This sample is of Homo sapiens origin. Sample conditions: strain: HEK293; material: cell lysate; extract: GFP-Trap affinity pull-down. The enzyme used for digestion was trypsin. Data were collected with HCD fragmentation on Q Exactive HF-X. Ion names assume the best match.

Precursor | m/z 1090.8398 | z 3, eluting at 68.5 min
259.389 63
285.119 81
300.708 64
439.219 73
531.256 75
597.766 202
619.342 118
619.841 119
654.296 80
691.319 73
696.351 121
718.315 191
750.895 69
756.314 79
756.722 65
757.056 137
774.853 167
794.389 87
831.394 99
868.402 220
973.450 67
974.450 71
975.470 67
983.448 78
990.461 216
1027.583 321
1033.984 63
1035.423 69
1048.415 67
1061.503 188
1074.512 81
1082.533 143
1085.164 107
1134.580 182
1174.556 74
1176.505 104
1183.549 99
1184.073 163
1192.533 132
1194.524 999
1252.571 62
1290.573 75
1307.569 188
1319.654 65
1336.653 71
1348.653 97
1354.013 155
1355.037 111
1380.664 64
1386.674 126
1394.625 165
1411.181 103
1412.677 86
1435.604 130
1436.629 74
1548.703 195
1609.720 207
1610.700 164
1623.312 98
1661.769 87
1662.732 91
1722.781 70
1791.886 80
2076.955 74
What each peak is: 439.219 = y3+ +YEK, 696.351 = y5+ +EK, 868.402 = y7+ +GD, 983.448 = y8+ +D, 1194.524 = y10+ +PN, 597.766 = y10++, 1394.625 = y12+ +SL, 1609.720 = y14+ +SQ, 691.319 = b5+, 990.461 = b8+ +EGI, 1061.503 = b9+ +A, 531.256 = b9++, 1192.533 = b10+ +M, 1307.569 = b11+ +D, 654.296 = b11++, 1435.604 = b12+ +Q, 718.315 = b12++, 1548.703 = b13+ +L, 774.853 = b13++, 1661.769 = b14+ +L, 831.394 = b14++, 1176.505 = y10-H2O+, 1290.573 = y11-NH3+, 973.450 = b8-NH3+, 1085.164 = prec-NH3+++, 974.450 = b8-NH3+ isotope
Top candidate: DYQQREGIAMDQLLSQSLPNDGDEKYEK
Confidence in the match: confident, 99%
Mods: none
Calculated monoisotopic mass: 3269.5147 Da
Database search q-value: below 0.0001
From protein: Programmed cell death protein 2-like (PDCD2L, Q9BRP1)
Position in protein: 213-240
Species: Homo sapiens
Order taken from the database: D1-R5, E6-I8, S15-Q16, S17-L18, P19-N20, G22-D23, E24-K25, Y26-K28